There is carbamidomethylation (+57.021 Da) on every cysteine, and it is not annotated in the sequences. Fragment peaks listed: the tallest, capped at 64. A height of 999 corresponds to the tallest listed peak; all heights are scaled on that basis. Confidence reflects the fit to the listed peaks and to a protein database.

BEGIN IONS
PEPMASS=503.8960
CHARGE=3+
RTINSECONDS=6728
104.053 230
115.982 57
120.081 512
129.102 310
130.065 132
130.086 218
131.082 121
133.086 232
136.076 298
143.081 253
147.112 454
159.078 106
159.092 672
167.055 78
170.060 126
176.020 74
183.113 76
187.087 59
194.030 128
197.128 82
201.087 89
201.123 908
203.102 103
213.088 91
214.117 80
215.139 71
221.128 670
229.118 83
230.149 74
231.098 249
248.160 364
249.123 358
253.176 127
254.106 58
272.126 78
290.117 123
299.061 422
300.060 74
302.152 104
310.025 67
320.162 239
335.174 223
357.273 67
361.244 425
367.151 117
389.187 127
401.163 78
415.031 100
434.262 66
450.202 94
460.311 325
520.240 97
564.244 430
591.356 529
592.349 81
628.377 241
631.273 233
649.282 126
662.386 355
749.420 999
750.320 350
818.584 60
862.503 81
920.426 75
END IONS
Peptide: DLTEMGLWNDGMK (0.99)
Modifications: none
Calculated monoisotopic mass: 1508.6640 Da
Precursor error: +1.5 ppm
Bond coverage: 7 of 12
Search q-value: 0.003
Taxon: Nematostella vectensis
Fragment assignments: 147.112 = y(1) +K, 335.174 = y(3) +GM, 450.202 = y(4) +D, 564.244 = y(5) +N, 750.320 = y(6) +W, 920.426 = y(8) +GL, 229.118 = b(2) +DL, 129.102 = y(1)-H2O, 130.086 = y(1)-NH3, 367.151 = y(6)-NH3++, 201.123 = a(2), 302.152 = int(MGL), 104.053 = Imm-M, 159.092 = Imm-W
Looks chimeric with: TFAAEEISAMVLTK/3 at m/z 504.27, with 248.160 = y(2), 249.123 = b(2), 320.162 = b(3), 361.244 = y(3), 460.311 = y(4), 520.240 = b(5), 591.356 = y(5), 649.282 = b(6), 662.386 = y(6), 749.420 = y(7), 862.503 = y(8)

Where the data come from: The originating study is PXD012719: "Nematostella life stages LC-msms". Source species: Nematostella vectensis. Digestion was done with trypsin. Mass spectrometer Q Exactive, fragmentation HCD.